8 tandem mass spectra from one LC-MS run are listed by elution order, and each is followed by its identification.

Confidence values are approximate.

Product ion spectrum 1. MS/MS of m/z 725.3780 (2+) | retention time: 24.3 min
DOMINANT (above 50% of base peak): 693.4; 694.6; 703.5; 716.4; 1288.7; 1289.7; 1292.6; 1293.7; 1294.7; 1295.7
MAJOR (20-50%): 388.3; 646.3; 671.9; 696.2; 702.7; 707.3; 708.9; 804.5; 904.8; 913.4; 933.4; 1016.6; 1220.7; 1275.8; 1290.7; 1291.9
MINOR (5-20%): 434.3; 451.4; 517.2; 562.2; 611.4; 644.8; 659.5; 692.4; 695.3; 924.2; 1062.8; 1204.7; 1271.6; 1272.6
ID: [TMTpro]-EQLEEEAAAR
Certainty: high, 99%
Assignments:
388.3	y4
434.3	b1
517.2	y5
562.2	b2
646.3	y6
716.4	parent-18^2+
804.5	b4
933.4	b5
1016.6	y9
1062.8	b6
1204.7	b8
1275.8	b9

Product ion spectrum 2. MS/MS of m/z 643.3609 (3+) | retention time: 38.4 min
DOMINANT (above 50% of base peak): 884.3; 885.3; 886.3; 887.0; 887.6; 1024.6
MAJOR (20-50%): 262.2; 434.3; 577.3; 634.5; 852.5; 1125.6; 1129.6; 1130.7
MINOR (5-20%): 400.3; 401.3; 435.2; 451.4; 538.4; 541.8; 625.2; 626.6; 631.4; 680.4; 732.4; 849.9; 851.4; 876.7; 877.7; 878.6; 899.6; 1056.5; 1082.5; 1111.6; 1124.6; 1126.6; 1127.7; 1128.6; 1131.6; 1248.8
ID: [TMTpro]-C[Carbamidomethyl]SQPLVGMSGK[TMTpro]R
Certainty: fairly high, 90%
Assignments:
625.2	y9^2+
680.4	b3
732.4	y11^2+
877.7	b11^2+
1248.8	y9

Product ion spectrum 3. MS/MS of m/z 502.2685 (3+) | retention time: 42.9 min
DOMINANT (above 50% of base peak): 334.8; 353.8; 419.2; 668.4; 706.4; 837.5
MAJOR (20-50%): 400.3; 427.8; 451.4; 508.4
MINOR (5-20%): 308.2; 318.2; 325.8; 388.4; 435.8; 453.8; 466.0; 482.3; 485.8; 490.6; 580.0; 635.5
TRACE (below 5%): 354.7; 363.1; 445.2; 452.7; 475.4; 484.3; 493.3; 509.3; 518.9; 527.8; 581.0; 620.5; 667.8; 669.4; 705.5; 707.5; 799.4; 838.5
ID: [TMTpro]-GIC[Carbamidomethyl]AMC[Carbamidomethyl]GK[TMTpro]
Certainty: high, 99%
Assignments:
334.8	y3^2+
353.8	b4^2+
400.3	y4^2+
419.2	b5^2+
435.8	y5^2+
451.4	y1
475.4	b2
508.4	y2
509.3	y2 isotope
527.8	b7^2+
635.5	b3
668.4	y3
669.4	y3 isotope
706.4	b4
707.5	b4 isotope
799.4	y4
837.5	b5
838.5	b5 isotope

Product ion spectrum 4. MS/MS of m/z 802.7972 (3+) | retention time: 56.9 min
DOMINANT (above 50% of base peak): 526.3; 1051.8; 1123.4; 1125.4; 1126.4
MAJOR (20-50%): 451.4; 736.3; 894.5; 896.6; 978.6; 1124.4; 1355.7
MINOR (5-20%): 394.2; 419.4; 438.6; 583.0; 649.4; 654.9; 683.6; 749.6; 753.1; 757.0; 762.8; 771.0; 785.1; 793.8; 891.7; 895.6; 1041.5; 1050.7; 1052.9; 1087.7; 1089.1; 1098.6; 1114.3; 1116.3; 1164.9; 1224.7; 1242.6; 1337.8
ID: [TMTpro]-NTESSAFGGSLPAK[TMTpro]K[TMTpro]
Certainty: high, 99%
Assignments:
419.4	b1
451.4	y1
526.3	y4^2+
583.0	y5^2+
649.4	b3
654.9	y7^2+
683.6	y8^2+
736.3	b4
757.0	y9^2+
762.8	b13^2+
894.5	b6
895.6	b6 isotope
978.6	b14^2+
1041.5	b7
1051.8	y4
1052.9	y4 isotope
1098.6	b8
1164.9	y5
1242.6	b10
1337.8	b11-18
1355.7	b11

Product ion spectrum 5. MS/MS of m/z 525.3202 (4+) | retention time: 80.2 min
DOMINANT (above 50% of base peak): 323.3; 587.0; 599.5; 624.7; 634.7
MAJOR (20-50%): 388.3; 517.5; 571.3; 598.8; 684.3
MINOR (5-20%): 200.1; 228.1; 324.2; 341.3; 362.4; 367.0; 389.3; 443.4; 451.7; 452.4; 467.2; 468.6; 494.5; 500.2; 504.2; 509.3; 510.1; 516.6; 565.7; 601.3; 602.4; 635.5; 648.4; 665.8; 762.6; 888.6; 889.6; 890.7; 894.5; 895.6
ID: [TMTpro]-NLLSVAYK[TMTpro]NVVGGR
Certainty: fairly high, 90%
Assignments:
323.3	b3^2+
367.0	b4^2+
388.3	y4
389.3	y4 isotope
517.5	y7^2+
598.8	y8^2+
601.3	y6
602.4	y6 isotope
634.7	y9^2+
684.3	y10^2+

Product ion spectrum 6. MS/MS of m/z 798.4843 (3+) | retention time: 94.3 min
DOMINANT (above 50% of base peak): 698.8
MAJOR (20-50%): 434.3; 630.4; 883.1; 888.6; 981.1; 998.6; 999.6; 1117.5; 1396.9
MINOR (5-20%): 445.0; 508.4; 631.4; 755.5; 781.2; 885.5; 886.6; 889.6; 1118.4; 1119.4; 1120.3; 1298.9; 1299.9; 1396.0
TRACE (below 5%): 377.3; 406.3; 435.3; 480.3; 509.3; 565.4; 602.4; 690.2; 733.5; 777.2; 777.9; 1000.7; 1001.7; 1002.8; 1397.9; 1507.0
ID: [TMTpro]-EPVPSALPPSLIPPSK[TMTpro]R
Certainty: fairly high, 90%
Assignments:
406.3	a1
434.3	b1
435.3	b1 isotope
445.0	y5^2+
602.4	a3
630.4	b3
631.4	b3 isotope
698.8	y10^2+
885.5	b6
888.6	y5
889.6	y5 isotope
998.6	b7
999.6	b7 isotope
1001.7	y6
1002.8	y6 isotope
1298.9	y9
1299.9	y9 isotope
1396.0	y10

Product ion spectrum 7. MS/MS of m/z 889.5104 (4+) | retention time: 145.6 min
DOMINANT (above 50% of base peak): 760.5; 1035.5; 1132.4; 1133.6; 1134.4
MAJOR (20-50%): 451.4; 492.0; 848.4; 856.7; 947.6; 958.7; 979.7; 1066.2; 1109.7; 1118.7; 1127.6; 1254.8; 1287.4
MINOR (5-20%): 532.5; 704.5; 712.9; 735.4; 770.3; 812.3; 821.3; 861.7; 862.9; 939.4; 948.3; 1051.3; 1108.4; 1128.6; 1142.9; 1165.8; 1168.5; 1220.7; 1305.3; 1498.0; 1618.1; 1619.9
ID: [TMTpro]-VTDDLVC[Carbamidomethyl]LVYK[TMTpro]TDQAQDVK[TMTpro]K[TMTpro]
Certainty: high, 99%
Assignments:
451.4	y1
492.0	y3^2+
712.9	y7^2+
735.4	b4
821.3	y9^2+
848.4	b5
947.6	b6
979.7	y17^3+
1035.5	b19^3+
1051.3	y19^3+
1066.2	b13^2+
1109.7	y11-18^2+
1118.7	y11^2+
1165.8	b15^2+
1168.5	y12^2+
1220.7	b8
1287.4	b17^2+

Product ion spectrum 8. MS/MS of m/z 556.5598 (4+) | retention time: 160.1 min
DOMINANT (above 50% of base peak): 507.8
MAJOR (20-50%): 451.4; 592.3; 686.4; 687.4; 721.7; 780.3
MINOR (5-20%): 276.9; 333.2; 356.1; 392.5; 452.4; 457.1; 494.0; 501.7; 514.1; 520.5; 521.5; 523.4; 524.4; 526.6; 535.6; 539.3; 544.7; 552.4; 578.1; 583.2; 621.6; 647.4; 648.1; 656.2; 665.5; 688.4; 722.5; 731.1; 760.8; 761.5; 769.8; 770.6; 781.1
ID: [TMTpro]-AFYPEEISSMVLTK[TMTpro]
Certainty: high, 99%
Assignments:
276.9	y2^2+
333.2	y3^2+
451.4	y1
452.4	y1 isotope
523.4	b2
535.6	y7^2+
552.4	y2
578.1	b7^2+
592.3	y8^2+
621.6	b8^2+
647.4	y3-18 or y9-18^2+
665.5	y3
686.4	b3
769.8	y11^2+
780.3	b11^2+

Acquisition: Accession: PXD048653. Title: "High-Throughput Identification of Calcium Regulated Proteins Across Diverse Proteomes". The material is from Homo sapiens. Sample conditions: strain: HEK293T; material: cell lysate, soluble fraction after heating; treatment: thermal gradient 42-62 °C (PISA); fraction: 2. The digestion used trypsin. Spectra were acquired by CID fragmentation; the instrument was Orbitrap Eclipse. Fragment tolerance: 0.5 m/z.